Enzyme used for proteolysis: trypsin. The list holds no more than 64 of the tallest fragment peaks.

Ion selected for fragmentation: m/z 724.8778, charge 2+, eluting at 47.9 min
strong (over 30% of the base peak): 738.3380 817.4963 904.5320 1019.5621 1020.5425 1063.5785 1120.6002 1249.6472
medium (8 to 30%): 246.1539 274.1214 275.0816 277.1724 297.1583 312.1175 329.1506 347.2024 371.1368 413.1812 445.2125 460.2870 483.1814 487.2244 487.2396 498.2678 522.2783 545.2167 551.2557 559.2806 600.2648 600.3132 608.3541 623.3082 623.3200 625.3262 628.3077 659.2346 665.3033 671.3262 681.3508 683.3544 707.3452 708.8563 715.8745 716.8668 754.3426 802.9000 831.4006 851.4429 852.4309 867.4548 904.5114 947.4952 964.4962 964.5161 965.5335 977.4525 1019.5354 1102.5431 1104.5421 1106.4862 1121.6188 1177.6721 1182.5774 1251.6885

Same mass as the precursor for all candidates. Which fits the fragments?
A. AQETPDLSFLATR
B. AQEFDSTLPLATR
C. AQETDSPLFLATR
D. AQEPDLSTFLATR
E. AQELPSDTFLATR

C, which is AQETDSPLFLATR. Match counts for b and y ions: 8 for A, 7 for B, 11 for C, 7 for D and 7 for E.

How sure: 99%
Matched peaks:
y(3) 347.2024
y(4) 460.2870
y(7) 817.4963
y(8) 904.5320
y(9) 1019.5621
y(10) 1120.6002
y(11) 1249.6472
y(11)^2+ 625.3262
b(3) 329.1506
b(5) 545.2167
b(10) 1102.5431
b(3)-NH3 312.1175
precursor-H2O^2+ 715.8745